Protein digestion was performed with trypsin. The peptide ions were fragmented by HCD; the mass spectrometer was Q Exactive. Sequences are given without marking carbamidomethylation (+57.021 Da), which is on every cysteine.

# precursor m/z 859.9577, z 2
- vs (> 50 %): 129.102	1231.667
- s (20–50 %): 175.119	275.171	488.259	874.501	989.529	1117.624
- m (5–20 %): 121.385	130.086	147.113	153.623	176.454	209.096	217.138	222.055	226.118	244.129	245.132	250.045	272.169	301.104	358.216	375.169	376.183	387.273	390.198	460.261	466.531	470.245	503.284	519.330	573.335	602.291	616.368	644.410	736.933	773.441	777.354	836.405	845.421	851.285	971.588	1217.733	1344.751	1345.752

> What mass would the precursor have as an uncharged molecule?
The expression (m/z − 1.00728) × 2 evaluates to 1717.901 Da.

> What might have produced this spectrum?
  MDKINKDTTVGEVIR (confidence 99%)

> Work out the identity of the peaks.
y1: 175.12
internal DK: 244.13
b3: 375.17
y3: 387.27
a4: 460.26
b4-18: 470.25
b4: 488.26
y5: 573.34
y13^2+: 736.93
b7: 845.42
y8: 874.50
y9: 989.53
y10: 1117.62
y11: 1231.67
y12: 1344.75
y12 M+1: 1345.75

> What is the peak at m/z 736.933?
m/z 736.933 is identified as y13^2+, representing the last 13 residues (KINKDTTVGEVIR), charge 2+.

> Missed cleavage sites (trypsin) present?
Missed after K3 and K6; count 2.

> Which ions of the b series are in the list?
b3, b4 and b7.